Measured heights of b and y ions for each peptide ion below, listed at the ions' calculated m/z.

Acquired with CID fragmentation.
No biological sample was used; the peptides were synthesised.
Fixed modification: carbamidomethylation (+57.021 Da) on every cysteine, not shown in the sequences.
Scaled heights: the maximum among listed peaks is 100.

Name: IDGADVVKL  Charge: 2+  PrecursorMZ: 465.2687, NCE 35
132.102 : 2 (y1)
229.118 : 38 (b2)
229.670 : 4 (y4²⁺)
260.197 : 34 (y2)
286.140 : 6 (b3)
357.177 : 15 (b4)
359.265 : 18 (y3)
399.721 : 39 (b8²⁺)
408.727 : 9 (y8²⁺)
458.334 : 7 (y4)
472.204 : 4 (b5)
571.272 : 8 (b6)
573.361 : 32 (y5)
644.398 : 5 (y6)
670.341 : 28 (b7)
701.419 : 100 (y7)
798.436 : 35 (b8)
816.446 : 37 (y8)

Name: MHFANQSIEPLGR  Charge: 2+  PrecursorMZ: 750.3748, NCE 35
269.107 : 33 (b2)
345.224 : 2 (y3)
386.222 : 2 (y7²⁺)
416.175 : 31 (b3)
442.277 : 65 (y4)
487.212 : 8 (b4)
529.740 : 8 (b9²⁺)
571.320 : 77 (y5)
601.255 : 15 (b5)
616.325 : 4 (y11²⁺)
684.404 : 92 (y6)
729.314 : 23 (b6)
771.436 : 40 (y7)
816.346 : 8 (b7)
899.495 : 12 (y8)
929.430 : 25 (b8)
1013.537 : 31 (y9)
1058.472 : 54 (b9)
1084.575 : 52 (y10)
1231.643 : 100 (y11)
1268.609 : 8 (b11)
1325.631 : 8 (b12)

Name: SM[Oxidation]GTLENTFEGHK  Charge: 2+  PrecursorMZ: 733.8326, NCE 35
235.075 : 8 (b2)
284.172 : 3 (y2)
292.096 : 3 (b3)
341.193 : 18 (y3)
393.144 : 8 (b4)
470.236 : 28 (y4)
481.222 : 5 (y8²⁺)
506.228 : 8 (b5)
537.764 : 5 (y9²⁺)
588.288 : 5 (y10²⁺)
617.304 : 100 (y5)
635.271 : 8 (b6)
660.780 : 8 (b12²⁺)
690.317 : 13 (y12²⁺)
718.352 : 28 (y6)
749.313 : 3 (b7)
832.395 : 77 (y7)
850.361 : 3 (b8)
961.437 : 87 (y8)
997.430 : 5 (b9)
1074.521 : 51 (y9)
1126.472 : 8 (b10)
1175.569 : 10 (y10)
1232.591 : 56 (y11)
1320.552 : 10 (b12)

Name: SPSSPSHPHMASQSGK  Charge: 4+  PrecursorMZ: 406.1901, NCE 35
147.113 : 4 (y1)
185.092 : 20 (b2)
253.632 : 4 (y5²⁺)
291.166 : 7 (y3)
340.654 : 7 (b7²⁺)
349.156 : 11 (b10³⁺)
354.671 : 16 (y7²⁺)
360.507 : 4 (y10³⁺)
372.835 : 27 (b11³⁺)
389.517 : 4 (y11³⁺)
419.225 : 4 (y4)
421.868 : 58 (y12³⁺)
423.200 : 4 (y8²⁺)
450.879 : 13 (y13³⁺)
457.709 : 29 (b9²⁺)
471.727 : 35 (y9²⁺)
479.889 : 100 (y14³⁺)
492.549 : 4 (b15³⁺)
506.257 : 56 (y5)
512.240 : 60 (y15³⁺)
523.230 : 5 (b10²⁺)
540.256 : 5 (y10²⁺)
558.748 : 5 (b11²⁺)
577.294 : 13 (y6)
583.772 : 4 (y11²⁺)
602.264 : 2 (b12²⁺)
632.299 : 49 (y12²⁺)
675.815 : 4 (y13²⁺)
708.334 : 2 (y7)

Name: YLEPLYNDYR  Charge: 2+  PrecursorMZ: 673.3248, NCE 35
277.155 : 22 (b2)
338.182 : 11 (y2)
406.197 : 21 (b3)
422.203 : 2 (y6²⁺)
453.209 : 3 (y3)
470.730 : 12 (y7²⁺)
535.251 : 12 (y8²⁺)
567.252 : 11 (y4)
616.334 : 4 (b5)
730.315 : 10 (y5)
779.397 : 5 (b6)
843.400 : 2 (y6)
940.452 : 100 (y7)
1008.467 : 7 (b8)
1069.495 : 19 (y8)

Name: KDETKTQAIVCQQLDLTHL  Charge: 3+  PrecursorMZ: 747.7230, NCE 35
242.150 : 2 (y4²⁺)
244.129 : 4 (b2)
269.161 : 15 (y2)
352.185 : 5 (b6²⁺)
356.205 : 4 (y6²⁺)
370.208 : 17 (y3)
373.172 : 8 (b3)
416.214 : 3 (b7²⁺)
420.235 : 3 (y7²⁺)
451.733 : 9 (b8²⁺)
474.219 : 7 (b4)
483.293 : 34 (y4)
484.264 : 14 (y8²⁺)
508.275 : 18 (b9²⁺)
557.809 : 35 (b10²⁺)
564.279 : 18 (y9²⁺)
598.320 : 46 (y5)
602.314 : 28 (b5)
613.814 : 12 (y10²⁺)
637.824 : 14 (b11²⁺)
670.356 : 21 (y11²⁺)
701.853 : 36 (b12²⁺)
703.362 : 26 (b6)
705.874 : 13 (y12²⁺)
711.404 : 59 (y6)
765.883 : 21 (b13²⁺)
769.903 : 2 (y13²⁺)
820.427 : 3 (y14²⁺)
822.425 : 42 (b14²⁺)
831.421 : 10 (b7)
839.462 : 28 (y7)
879.938 : 41 (b15²⁺)
884.475 : 5 (y15²⁺)
902.458 : 11 (b8)
934.999 : 15 (y16²⁺)
936.480 : 19 (b16²⁺)
967.521 : 26 (y8)
987.004 : 42 (b17²⁺)
999.520 : 29 (y17²⁺)
1015.542 : 26 (b9)
1055.533 : 39 (b18²⁺)
1057.033 : 100 (y18²⁺)
1114.610 : 31 (b10)
1127.551 : 73 (y9)
1226.620 : 45 (y10)
1274.641 : 5 (b11)
1339.704 : 3 (y11)
1402.699 : 2 (b12)
1410.741 : 3 (y12)
1538.800 : 2 (y13)

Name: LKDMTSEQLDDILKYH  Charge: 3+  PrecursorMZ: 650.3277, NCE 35
242.186 : 4 (b2)
319.140 : 10 (y2)
337.205 : 4 (y5²⁺)
357.213 : 3 (b3)
394.719 : 11 (y6²⁺)
403.192 : 2 (b7²⁺)
447.235 : 12 (y3)
452.232 : 7 (y7²⁺)
467.221 : 5 (b8²⁺)
488.254 : 9 (b4)
508.774 : 8 (y8²⁺)
523.763 : 3 (b9²⁺)
560.319 : 32 (y4)
572.803 : 9 (y9²⁺)
581.276 : 3 (b10²⁺)
589.301 : 10 (b5)
637.325 : 6 (y10²⁺)
638.790 : 26 (b11²⁺)
673.403 : 8 (y5)
676.333 : 6 (b6)
680.841 : 16 (y11²⁺)
695.332 : 3 (b12²⁺)
731.365 : 39 (y12²⁺)
751.874 : 2 (b13²⁺)
788.430 : 24 (y6)
796.885 : 100 (y13²⁺)
805.376 : 11 (b7)
815.921 : 5 (b14²⁺)
854.398 : 9 (y14²⁺)
897.453 : 33 (b15²⁺)
903.457 : 27 (y7)
918.446 : 2 (y15²⁺)
933.435 : 16 (b8)
1016.541 : 7 (y8)
1046.519 : 3 (b9)
1144.600 : 3 (y9)
1161.546 : 5 (b10)
1276.573 : 6 (b11)
1389.657 : 2 (b12)
1502.741 : 3 (b13)